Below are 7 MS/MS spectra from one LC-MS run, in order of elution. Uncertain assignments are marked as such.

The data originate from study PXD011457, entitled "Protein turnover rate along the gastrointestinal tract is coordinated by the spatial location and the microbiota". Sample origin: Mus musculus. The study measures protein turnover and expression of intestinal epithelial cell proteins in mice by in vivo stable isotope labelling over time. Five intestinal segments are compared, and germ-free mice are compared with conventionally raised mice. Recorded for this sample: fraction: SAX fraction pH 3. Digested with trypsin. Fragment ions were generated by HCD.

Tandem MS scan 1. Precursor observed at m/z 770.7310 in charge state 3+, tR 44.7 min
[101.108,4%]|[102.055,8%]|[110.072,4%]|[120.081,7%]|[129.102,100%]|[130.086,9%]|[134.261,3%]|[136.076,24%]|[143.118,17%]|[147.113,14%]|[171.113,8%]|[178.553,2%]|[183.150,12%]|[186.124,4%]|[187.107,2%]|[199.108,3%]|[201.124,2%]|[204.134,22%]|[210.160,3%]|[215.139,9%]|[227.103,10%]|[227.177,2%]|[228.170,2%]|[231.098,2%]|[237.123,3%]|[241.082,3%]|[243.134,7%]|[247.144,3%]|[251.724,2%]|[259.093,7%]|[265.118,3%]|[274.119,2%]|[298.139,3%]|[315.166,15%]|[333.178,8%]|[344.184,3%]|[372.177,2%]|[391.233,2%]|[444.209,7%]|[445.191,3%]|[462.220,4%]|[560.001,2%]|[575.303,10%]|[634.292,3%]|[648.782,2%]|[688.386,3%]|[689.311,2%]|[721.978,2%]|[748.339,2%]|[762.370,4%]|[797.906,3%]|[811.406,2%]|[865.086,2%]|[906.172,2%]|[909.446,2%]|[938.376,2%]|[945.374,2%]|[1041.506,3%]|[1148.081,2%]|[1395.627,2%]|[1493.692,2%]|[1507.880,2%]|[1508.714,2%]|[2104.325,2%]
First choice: KVYTGPNRAEYNEVLLEEGK selected as M+1 (prob. 90%)
Matched intensity: 61%
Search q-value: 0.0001
Annotation:
* 147.113 = y1
* 204.134 = y2
* 333.178 = y3
* 462.220 = y4
* 575.303 = y5
* 688.386 = y6
* 909.446 = y16++
* 1041.506 = y18++
* 228.170 = b2
* 391.233 = b3
* 811.406 = b14++
* 129.102 = y1-H2O
* 130.086 = y1-NH3
* 186.124 = y2-H2O
* 187.107 = y2-NH3
* 315.166 = y3-H2O
* 444.209 = y4-H2O
* 445.191 = y4-NH3
* 210.160 = b2-H2O
* 101.108 = a1
* 372.177 = internal-LEE
* 102.055 = Imm-E
* 136.076 = Imm-Y

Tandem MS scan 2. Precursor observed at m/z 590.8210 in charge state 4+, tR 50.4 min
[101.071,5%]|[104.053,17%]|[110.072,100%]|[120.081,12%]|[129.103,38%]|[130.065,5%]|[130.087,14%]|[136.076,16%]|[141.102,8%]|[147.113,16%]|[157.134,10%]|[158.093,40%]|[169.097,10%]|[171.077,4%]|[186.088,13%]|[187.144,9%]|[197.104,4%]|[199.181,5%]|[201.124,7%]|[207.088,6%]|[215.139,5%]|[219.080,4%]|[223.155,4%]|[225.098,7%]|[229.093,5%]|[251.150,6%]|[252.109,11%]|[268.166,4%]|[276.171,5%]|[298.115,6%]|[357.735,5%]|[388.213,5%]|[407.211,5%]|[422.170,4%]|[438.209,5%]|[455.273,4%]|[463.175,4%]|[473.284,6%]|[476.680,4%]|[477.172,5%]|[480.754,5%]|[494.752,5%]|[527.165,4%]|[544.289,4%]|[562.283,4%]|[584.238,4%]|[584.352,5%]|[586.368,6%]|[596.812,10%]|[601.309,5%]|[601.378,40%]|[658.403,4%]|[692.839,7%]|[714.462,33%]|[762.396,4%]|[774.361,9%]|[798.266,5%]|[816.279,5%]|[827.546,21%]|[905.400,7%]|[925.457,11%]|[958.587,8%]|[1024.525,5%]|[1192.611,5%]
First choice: [Carbamidomethyl]-GATLSHHNIVNNSMLIGQRLK (prob. 65%); or other (prob. 35%)
Annotation:
* 147.113 = y1
* 601.378 = y5
* 714.462 = y6
* 357.735 = y6++
* 827.546 = y7
* 958.587 = y8
* 186.088 = b2
* 438.209 = b8++
* 494.752 = b9++
* 544.289 = b10++
* 601.309 = b11++
* 129.103 = y1-H2O
* 130.087 = y1-NH3
* 584.352 = y5-NH3
* 692.839 = b13-H2O++
* 158.093 = a2
* 187.144 = internal-TL-CO
* 197.104 = internal-SH-CO
* 201.124 = internal-LS
* 207.088 = internal-SH-H2O
* 215.139 = internal-TL
* 219.080 = internal-SM
* 225.098 = internal-SH
* 229.093 = internal-NN
* 252.109 = internal-HN
* 455.273 = internal-IGQR
* 101.071 = Imm-Q
* 104.053 = Imm-M
* 110.072 = Imm-H

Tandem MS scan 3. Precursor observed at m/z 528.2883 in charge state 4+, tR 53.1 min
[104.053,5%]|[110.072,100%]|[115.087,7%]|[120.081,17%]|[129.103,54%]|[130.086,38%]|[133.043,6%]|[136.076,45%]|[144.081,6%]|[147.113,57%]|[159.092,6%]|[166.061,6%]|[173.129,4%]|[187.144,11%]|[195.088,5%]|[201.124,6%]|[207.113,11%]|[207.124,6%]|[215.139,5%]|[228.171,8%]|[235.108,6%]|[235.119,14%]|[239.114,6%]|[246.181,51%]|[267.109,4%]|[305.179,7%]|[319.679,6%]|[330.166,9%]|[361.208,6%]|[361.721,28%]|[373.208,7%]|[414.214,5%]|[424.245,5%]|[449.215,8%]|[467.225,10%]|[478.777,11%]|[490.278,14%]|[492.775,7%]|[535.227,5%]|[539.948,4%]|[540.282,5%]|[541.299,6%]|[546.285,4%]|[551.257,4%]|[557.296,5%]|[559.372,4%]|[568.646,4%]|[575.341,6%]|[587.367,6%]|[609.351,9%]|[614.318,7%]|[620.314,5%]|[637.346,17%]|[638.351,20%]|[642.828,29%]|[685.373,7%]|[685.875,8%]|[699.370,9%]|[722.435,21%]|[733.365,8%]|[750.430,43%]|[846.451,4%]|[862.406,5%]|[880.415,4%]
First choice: YAVRFIPHENGIHTIDVK selected as M+1 (prob. 99%)
Matched intensity: 77%
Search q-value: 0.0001
Annotation:
* 147.113 = y1
* 246.181 = y2
* 361.208 = y3
* 575.341 = y5
* 235.108 = b2
* 490.278 = b4
* 637.346 = b5
* 750.430 = b6
* 424.245 = b7++
* 492.775 = b8++
* 557.296 = b9++
* 614.318 = b10++
* 642.828 = b11++
* 699.370 = b12++
* 129.103 = y1-H2O
* 130.086 = y1-NH3
* 228.171 = y2-H2O
* 620.314 = b5-NH3
* 207.113 = a2
* 609.351 = a5
* 722.435 = a6
* 187.144 = internal-TI-CO
* 207.124 = internal-PH-CO
* 215.139 = internal-TI
* 235.119 = internal-PH
* 239.114 = internal-HT
* 267.109 = internal-HE
* 330.166 = internal-TID
* 467.225 = internal-HTID
* 535.227 = internal-PHENG
* 110.072 = Imm-H
* 120.081 = Imm-F
* 136.076 = Imm-Y
* 638.351 = b5 13C

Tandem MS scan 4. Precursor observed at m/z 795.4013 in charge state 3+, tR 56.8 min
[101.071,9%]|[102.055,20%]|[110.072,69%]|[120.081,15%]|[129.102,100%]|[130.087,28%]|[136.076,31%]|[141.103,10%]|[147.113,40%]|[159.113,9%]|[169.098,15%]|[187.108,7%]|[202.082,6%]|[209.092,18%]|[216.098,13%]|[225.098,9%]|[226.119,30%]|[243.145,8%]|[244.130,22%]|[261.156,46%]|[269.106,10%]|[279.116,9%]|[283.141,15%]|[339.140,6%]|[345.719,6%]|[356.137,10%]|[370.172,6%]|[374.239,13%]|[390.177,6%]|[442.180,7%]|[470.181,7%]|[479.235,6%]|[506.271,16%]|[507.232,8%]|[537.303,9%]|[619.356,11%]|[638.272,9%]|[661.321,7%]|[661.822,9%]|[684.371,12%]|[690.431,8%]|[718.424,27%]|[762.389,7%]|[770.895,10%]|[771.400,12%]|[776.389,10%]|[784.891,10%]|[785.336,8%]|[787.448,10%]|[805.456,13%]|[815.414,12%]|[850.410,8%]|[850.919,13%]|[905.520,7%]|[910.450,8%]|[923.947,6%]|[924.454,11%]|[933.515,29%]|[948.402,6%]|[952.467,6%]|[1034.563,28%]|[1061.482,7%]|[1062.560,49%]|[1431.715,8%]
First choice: VSYRIVSQEPANSHMFYLNK selected as M+1 (prob. 99%)
Matched intensity: 86%
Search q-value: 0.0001
Annotation:
* 147.113 = y1
* 261.156 = y2
* 374.239 = y3
* 537.303 = y4
* 684.371 = y5
* 815.414 = y6
* 952.467 = y7
* 661.321 = y11++
* 187.108 = b2
* 506.271 = b4
* 619.356 = b5
* 718.424 = b6
* 805.456 = b7
* 933.515 = b8
* 1062.560 = b9
* 1431.715 = b13
* 784.891 = b14++
* 850.410 = b15++
* 923.947 = b16++
* 129.102 = y1-H2O
* 130.087 = y1-NH3
* 243.145 = y2-H2O
* 244.130 = y2-NH3
* 169.098 = b2-H2O
* 787.448 = b7-H2O
* 159.113 = a2
* 690.431 = a6
* 905.520 = a8
* 1034.563 = a9
* 202.082 = internal-NS
* 216.098 = internal-SQ
* 225.098 = internal-SH
* 269.106 = internal-HM
* 279.116 = internal-MF
* 283.141 = internal-PAN
* 339.140 = internal-NSH
* 356.137 = internal-SHM
* 370.172 = internal-PANS
* 442.180 = internal-MFY
* 470.181 = internal-NSHM
* 507.232 = internal-PANSH
* 638.272 = internal-PANSHM
* 101.071 = Imm-Q
* 102.055 = Imm-E
* 110.072 = Imm-H
* 120.081 = Imm-F
* 136.076 = Imm-Y
* 661.822 = y11++ 13C
* 850.919 = b15++ 13C
* 924.454 = b16++ 13C

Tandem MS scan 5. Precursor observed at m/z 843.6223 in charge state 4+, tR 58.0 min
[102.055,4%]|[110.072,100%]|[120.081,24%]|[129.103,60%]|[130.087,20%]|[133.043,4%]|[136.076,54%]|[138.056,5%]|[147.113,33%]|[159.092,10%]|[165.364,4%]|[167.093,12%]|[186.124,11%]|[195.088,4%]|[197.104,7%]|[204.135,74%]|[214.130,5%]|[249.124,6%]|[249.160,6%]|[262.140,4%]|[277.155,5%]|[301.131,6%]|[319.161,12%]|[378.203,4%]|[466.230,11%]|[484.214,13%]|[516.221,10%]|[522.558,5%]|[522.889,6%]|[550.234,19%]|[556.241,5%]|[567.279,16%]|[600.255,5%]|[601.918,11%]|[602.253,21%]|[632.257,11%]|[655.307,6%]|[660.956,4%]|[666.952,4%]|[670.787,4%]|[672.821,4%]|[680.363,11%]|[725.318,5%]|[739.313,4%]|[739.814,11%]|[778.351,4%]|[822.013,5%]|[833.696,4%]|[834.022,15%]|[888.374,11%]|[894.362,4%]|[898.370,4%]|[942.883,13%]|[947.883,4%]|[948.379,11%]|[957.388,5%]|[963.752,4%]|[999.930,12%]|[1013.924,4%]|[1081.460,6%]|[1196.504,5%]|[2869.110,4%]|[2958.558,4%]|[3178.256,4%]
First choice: GRWEC[Carbamidomethyl]TRYAC[Carbamidomethyl]HSTC[Carbamidomethyl]SIYGSGHYITFDGK selected as M+2 (prob. 90%)
Matched intensity: 68%
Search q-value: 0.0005
Annotation:
* 147.113 = y1
* 204.135 = y2
* 319.161 = y3
* 466.230 = y4
* 567.279 = y5
* 680.363 = y6
* 672.821 = y12++
* 214.130 = b2
* 670.787 = b10++
* 739.313 = b11++
* 129.103 = y1-H2O
* 130.087 = y1-NH3
* 186.124 = y2-H2O
* 197.104 = b2-NH3
* 947.883 = b15-H2O++
* 948.379 = b15-NH3++
* 167.093 = internal-GH-CO
* 195.088 = internal-GH
* 249.124 = internal-TF
* 249.160 = internal-IY-CO
* 277.155 = internal-IY
* 301.131 = internal-HY
* 378.203 = internal-YIT
* 102.055 = Imm-E
* 110.072 = Imm-H
* 120.081 = Imm-F
* 133.043 = Imm-C(cam)
* 136.076 = Imm-Y
* 159.092 = Imm-W
* 739.814 = b11++ 13C

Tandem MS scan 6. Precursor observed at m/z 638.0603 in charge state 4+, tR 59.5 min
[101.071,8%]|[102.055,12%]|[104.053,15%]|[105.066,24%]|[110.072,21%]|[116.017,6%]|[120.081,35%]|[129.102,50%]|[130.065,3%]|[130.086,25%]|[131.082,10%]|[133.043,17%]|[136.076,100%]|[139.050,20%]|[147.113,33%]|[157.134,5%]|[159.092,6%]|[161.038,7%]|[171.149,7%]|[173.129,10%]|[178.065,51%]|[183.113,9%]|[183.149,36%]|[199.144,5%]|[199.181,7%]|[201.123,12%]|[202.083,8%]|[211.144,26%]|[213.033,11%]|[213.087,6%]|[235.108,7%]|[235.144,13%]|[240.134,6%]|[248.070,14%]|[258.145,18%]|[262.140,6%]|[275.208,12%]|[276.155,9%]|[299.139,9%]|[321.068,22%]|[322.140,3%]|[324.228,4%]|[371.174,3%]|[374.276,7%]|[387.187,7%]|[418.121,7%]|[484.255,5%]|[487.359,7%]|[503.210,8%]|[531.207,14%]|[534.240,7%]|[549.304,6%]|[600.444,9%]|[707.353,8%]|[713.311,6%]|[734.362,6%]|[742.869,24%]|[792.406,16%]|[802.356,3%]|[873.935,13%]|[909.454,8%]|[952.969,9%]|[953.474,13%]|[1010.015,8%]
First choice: C[Carbamidomethyl]C[Carbamidomethyl]PLLSAYVASHRIEKEEEEK selected as M+1 (prob. 99%)
Matched intensity: 63%
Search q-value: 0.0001
Annotation:
* 147.113 = y1
* 276.155 = y2
* 534.240 = y4
* 707.353 = y11++
* 742.869 = y12++
* 792.406 = y13++
* 873.935 = y14++
* 909.454 = y15++
* 952.969 = y16++
* 321.068 = b2
* 418.121 = b3
* 531.207 = b4
* 802.356 = b7
* 129.102 = y1-H2O
* 130.086 = y1-NH3
* 258.145 = y2-H2O
* 387.187 = y3-H2O
* 734.362 = y12-NH3++
* 713.311 = b6-H2O
* 133.043 = a1
* 503.210 = a4
* 173.129 = internal-LS-CO
* 183.113 = internal-LS-H2O
* 183.149 = internal-PL-CO
* 201.123 = internal-LS
* 211.144 = internal-PL
* 235.108 = internal-AY
* 322.140 = internal-SAY
* 324.228 = internal-PLL
* 371.174 = internal-C[Carbamidomethyl]PL
* 484.255 = internal-C[Carbamidomethyl]PLL
* 102.055 = Imm-E
* 110.072 = Imm-H
* 136.076 = Imm-Y
* 953.474 = y16++ 13C

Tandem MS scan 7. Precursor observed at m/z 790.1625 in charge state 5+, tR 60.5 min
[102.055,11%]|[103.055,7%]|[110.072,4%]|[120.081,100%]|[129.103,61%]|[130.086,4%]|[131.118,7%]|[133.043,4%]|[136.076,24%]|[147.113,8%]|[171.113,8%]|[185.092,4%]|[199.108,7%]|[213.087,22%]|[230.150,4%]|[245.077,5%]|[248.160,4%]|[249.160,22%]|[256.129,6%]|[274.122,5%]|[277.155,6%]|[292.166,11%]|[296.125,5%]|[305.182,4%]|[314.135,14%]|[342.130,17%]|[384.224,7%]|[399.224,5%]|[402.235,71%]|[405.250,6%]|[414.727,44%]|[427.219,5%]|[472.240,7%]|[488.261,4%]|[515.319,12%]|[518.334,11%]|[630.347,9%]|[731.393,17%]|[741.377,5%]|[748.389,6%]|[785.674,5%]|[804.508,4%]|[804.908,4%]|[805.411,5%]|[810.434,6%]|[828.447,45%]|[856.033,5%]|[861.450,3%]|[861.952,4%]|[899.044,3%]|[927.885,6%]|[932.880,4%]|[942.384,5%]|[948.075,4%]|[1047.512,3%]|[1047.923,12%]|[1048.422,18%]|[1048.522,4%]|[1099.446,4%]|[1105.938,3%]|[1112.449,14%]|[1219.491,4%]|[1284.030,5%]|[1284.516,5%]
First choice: IYKLDDPSC[Carbamidomethyl]PRPEC[Carbamidomethyl]YRSC[Carbamidomethyl]GSSTPDEFPTDIPGTK selected as M+1 (prob. 90%)
Matched intensity: 80%
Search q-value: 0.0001
Annotation:
* 147.113 = y1
* 248.160 = y2
* 305.182 = y3
* 402.235 = y4
* 515.319 = y5
* 630.347 = y6
* 731.393 = y7
* 828.447 = y8
* 414.727 = y8++
* 488.261 = y9++
* 277.155 = b2
* 405.250 = b3
* 518.334 = b4
* 748.389 = b6
* 948.075 = b24+++
* 129.103 = y1-H2O
* 130.086 = y1-NH3
* 230.150 = y2-H2O
* 384.224 = y4-H2O
* 810.434 = y8-H2O
* 249.160 = a2
* 171.113 = internal-TP-CO
* 185.092 = internal-PS
* 199.108 = internal-TP
* 213.087 = internal-DP
* 245.077 = internal-DE
* 256.129 = internal-PGT
* 292.166 = internal-YK
* 296.125 = internal-TPD-H2O
* 314.135 = internal-TPD
* 342.130 = internal-PDE
* 427.219 = internal-PTDI
* 472.240 = internal-KLDD
* 102.055 = Imm-E
* 120.081 = Imm-F
* 133.043 = Imm-C(cam)
* 136.076 = Imm-Y